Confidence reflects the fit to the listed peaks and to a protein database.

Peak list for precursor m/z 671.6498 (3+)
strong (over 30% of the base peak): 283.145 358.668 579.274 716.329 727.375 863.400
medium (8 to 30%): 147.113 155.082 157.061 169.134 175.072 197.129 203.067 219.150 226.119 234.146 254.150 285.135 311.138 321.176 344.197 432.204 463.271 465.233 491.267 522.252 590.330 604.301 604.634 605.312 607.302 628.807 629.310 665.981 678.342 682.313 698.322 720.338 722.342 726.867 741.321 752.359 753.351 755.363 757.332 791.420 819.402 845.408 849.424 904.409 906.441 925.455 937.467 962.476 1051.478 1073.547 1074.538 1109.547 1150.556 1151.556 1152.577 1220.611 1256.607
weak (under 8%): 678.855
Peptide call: SDN(deam)DKPVFFVFHGGSGSSK (confidence 95%)
Monoisotopic mass: 2011.9276 Da | Precursor error: +0.0 ppm | Matched intensity: 64% | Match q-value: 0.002 | Protein: Fructose-bisphosphate aldolase (FUG_LOCUS55383, A0A2H3FZY5) | Organism: Gibberella zeae | Neutral mass: 2011.928 Da | Order taken from the database: S1-D2, N3-K5, S15-G16
Peak identities:
147.113  y1
234.146  y2
321.176  y3
465.233  y5
522.252  y6
579.274  y7
716.329  y8
358.668  y8++
863.400  y9
432.204  y9++
962.476  y10
1109.547  y11
1256.607  y12
628.807  y12++
678.342  y13++
726.867  y14++
604.301  y17+++
203.067  b2
757.332  b7
904.409  b8
1051.478  b9
1150.556  b10
698.322  y8-H2O
175.072  a2
665.981  precursor-NH3+++
169.134  internal PV-CO
197.129  internal PV
285.135  internal FH
344.197  internal PVF
491.267  internal PVFF
590.330  internal PVFFV
604.634  y17+++ iso1
629.310  y12++ iso1
727.375  y14++ iso1

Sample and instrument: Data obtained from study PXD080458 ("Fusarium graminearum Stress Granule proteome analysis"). Derived from Fusarium graminearum. Recorded for this sample: extract: stress granule-enriched fraction. The peptides come from proteins digested with trypsin. Mass spectrometer used: Q Exactive.